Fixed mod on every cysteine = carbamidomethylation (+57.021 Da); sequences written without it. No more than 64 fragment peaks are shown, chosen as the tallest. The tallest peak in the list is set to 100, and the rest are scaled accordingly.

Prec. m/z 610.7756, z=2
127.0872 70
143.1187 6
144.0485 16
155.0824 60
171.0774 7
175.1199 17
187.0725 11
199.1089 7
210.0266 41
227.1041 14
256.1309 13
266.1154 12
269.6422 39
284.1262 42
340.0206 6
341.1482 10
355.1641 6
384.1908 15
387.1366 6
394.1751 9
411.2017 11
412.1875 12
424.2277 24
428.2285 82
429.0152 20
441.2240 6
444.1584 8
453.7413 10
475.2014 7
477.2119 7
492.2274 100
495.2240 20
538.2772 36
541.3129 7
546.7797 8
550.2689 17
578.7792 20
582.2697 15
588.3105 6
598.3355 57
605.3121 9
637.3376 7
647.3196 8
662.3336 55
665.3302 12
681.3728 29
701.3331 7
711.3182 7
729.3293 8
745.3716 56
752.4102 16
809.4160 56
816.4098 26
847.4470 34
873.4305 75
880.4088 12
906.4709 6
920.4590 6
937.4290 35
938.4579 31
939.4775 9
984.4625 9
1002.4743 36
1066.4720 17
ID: GPEGAM[Oxidation]GLPGM[Dioxidation]R
Probability correct: 0.85
Molecular formula: C48H81N15O18S2; Monoisotopic mass: 1219.5325 Da; Backbone bonds with an ion: 9 of 11; Taxon: Homo sapiens; Precursor neutral mass: 1219.537 Da
Explained peaks: 492.2274 [y4] | 873.4305 [y9-CH4SO] | 127.0872 [a2] | 155.0824 [b2] | 745.3716 [y7-CH4SO] | 662.3336 [y6] | 284.1262 [b3] | 1002.4743 [y10-CH4SO] | 937.4290 [y9] | 816.4098 [y8-CH4SO] | 578.7792 [precursor-CH4SO++] | 495.2240 [b6-CH4SO] | 1066.4720 [y10] | 175.1199 [y1] | 550.2689 [y11-CH4SO++] | 384.1908 [a5] | 582.2697 [y11++] | 256.1309 [a3] | 665.3302 [b8-CH4SO] | 412.1875 [b5] | 880.4088 [y8] | 266.1154 [b3-H2O] | 341.1482 [b4] | 394.1751 [b5-H2O] | 605.3121 [y5] | 729.3293 [b8] | 701.3331 [a8] | 475.2014 [y4-NH3] | 711.3182 [b8-H2O] | 355.1641 [int PEGA]

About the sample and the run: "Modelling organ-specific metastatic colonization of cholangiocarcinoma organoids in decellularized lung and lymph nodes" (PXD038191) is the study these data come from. This sample is of Homo sapiens origin. Sample details: material: decellularized lung tissue. The protease used was trypsin. MS2 spectra: HCD, acquired on Orbitrap Fusion Lumos.